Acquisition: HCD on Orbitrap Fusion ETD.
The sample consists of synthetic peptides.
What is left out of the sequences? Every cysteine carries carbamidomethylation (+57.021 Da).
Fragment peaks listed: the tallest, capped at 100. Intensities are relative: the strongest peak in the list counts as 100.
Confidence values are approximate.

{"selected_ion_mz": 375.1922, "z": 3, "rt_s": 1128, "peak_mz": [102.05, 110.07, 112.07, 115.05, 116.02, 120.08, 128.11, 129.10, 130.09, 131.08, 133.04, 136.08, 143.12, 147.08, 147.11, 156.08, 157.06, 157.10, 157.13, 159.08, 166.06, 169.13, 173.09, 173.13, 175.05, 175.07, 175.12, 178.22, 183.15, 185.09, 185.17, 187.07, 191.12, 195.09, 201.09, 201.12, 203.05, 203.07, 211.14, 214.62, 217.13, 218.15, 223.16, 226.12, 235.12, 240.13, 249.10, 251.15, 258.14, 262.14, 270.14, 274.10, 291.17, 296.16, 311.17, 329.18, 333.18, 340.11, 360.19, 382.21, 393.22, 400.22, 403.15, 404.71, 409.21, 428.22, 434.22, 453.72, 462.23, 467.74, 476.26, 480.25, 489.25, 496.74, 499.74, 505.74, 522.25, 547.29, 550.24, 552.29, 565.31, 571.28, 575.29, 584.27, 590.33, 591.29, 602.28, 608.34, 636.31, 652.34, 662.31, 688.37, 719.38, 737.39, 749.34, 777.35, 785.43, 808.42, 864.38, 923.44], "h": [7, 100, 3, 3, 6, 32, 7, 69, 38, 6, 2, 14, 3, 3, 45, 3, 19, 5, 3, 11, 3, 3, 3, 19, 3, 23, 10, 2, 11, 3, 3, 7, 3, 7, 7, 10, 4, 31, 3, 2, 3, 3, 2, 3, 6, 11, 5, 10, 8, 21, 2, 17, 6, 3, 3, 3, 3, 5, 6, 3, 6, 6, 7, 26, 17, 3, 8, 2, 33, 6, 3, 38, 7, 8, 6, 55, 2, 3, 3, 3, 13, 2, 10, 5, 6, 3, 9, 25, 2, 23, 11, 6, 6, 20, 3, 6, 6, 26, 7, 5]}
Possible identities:
- SIDAEKAFDK, confident, 99%
Theoretical neutral mass: 1122.5557 Da; Bonds covered: 8 of 9; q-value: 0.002; Measured neutral mass: 1122.555 Da; Residues the ladder does not order: S1-I2
Assignments:
129.10: y1-18
147.11: y1
130.09: y1-17
480.25: y4
462.23: y8^2
120.08: Imm-F
808.42: y7
404.71: y7^2
608.34: y5
262.14: y2
737.39: y6
173.13: a2
409.21: y3
201.12: b2
102.05: Imm-E
360.19: y6-18^2
590.33: y5-18
400.22: AEKA internal
923.44: y8
329.18: AEK internal
296.16: y5-17^2
311.17: AEK-18 internal
270.14: y7^3